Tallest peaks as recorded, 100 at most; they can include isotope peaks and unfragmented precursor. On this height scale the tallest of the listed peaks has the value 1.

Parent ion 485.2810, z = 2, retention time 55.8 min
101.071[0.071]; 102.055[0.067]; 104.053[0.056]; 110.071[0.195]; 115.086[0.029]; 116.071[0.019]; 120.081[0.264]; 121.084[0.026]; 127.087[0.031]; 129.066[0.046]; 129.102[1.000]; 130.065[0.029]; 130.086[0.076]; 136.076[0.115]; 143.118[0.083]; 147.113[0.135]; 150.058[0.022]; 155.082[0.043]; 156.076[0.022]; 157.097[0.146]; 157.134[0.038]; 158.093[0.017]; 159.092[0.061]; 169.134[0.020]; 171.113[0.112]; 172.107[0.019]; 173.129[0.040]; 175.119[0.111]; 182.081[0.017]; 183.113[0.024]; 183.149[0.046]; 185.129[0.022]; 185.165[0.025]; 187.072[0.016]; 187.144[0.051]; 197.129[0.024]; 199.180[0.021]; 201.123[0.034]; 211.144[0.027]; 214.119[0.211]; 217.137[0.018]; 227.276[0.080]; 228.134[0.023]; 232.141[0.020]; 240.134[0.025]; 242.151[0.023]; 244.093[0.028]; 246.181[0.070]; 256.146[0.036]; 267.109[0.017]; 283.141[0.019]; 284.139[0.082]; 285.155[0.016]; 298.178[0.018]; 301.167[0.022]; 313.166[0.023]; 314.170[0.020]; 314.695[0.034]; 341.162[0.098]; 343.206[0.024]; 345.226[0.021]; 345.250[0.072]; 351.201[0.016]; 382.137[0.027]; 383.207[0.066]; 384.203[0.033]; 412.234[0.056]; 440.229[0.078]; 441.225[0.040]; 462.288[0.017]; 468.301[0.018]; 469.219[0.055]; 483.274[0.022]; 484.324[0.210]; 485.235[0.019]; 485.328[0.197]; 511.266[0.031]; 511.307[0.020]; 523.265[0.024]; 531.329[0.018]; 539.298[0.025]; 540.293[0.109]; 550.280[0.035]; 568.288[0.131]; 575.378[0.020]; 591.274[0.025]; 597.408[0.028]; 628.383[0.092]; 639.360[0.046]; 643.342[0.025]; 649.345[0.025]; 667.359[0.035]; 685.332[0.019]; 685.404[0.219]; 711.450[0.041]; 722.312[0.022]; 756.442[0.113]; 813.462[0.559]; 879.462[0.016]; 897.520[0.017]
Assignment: [Carbamyl]-IGAGPWVVK (85%)
Modified residues: carbamylation on the N-terminus
Monoisotopic mass: 968.5444 Da
Explained intensity: 51%
Precursor neutral mass: 968.547 Da
Residues the ladder does not order: none
Peak annotations: 101.071 GA-CO internal | 127.087 GP-CO internal | 129.066 GA internal | 129.102 a1 | 130.086 y1-NH3 | 147.113 y1 | 155.082 GP internal | 157.097 b1 | 159.092 W immonium | 214.119 b2 | 246.181 y2 | 256.146 PW-CO internal | 283.141 GAGP internal | 284.139 PW internal | 285.155 b3 | 314.695 y5++ | 341.162 GPW internal | 343.206 y6++ | 345.250 y3 | 383.207 PWV internal | 440.229 GPWV internal | 531.329 y4 | 628.383 y5 | 685.404 y6 | 756.442 y7 | 813.462 y8

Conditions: Digestion protease: trypsin. Ions fragmented via HCD.